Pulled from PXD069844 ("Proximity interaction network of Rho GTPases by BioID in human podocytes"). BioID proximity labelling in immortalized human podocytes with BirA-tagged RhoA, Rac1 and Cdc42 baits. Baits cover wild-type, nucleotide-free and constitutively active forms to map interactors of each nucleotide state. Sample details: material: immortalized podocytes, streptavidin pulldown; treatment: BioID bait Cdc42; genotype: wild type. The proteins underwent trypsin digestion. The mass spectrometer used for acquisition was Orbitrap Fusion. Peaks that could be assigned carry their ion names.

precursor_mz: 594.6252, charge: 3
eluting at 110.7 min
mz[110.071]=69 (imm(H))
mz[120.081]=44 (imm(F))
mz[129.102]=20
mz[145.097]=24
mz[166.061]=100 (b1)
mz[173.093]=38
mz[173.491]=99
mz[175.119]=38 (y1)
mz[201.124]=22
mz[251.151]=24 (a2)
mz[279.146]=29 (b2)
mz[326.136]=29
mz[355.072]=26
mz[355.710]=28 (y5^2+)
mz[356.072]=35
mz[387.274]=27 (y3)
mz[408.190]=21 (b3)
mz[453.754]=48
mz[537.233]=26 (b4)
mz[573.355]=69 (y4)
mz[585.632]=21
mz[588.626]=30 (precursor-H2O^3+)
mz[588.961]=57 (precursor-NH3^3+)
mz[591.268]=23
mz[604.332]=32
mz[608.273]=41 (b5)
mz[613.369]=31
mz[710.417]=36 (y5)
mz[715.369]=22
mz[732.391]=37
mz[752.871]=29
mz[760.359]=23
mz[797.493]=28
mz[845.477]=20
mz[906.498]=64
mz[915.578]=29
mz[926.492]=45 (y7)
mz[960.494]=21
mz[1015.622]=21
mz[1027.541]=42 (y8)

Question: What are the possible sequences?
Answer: (+27.99)-HLEEAFTSEHWLVR, 90%